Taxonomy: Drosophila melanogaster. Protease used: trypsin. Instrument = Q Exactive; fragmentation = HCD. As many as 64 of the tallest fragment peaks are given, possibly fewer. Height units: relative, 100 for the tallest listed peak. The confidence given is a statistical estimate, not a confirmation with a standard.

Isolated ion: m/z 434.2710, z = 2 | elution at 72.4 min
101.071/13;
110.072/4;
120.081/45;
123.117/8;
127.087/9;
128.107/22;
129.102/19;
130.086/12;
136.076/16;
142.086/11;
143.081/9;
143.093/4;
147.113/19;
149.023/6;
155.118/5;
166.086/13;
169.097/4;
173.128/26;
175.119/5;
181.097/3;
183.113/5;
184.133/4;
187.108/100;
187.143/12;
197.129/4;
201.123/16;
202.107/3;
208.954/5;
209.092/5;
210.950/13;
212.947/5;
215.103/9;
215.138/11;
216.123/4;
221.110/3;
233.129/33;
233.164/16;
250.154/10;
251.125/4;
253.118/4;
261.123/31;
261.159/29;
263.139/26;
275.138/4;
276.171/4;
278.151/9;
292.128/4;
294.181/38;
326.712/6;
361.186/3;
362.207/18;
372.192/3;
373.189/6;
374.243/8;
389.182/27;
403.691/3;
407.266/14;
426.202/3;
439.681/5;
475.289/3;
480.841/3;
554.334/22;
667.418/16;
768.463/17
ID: VTIFLFK
Confidence: 0.99
Modifications: none
Formula: C45H70N8O9
Share of listed intensity explained: 34%
Backbone bonds with an ion: 6 of 6
Protein's organism: Drosophila melanogaster
Annotated peaks:
m/z 147.113: y1
m/z 294.181: y2
m/z 407.266: y3
m/z 554.334: y4
m/z 667.418: y5
m/z 768.463: y6
m/z 201.123: b2
m/z 129.102: y1-H2O
m/z 130.086: y1-NH3
m/z 276.171: y2-H2O
m/z 183.113: b2-H2O
m/z 173.128: a2
m/z 362.207: internal-TIF
m/z 374.243: internal-IFL
m/z 475.289: internal-TIFL
m/z 120.081: imm. F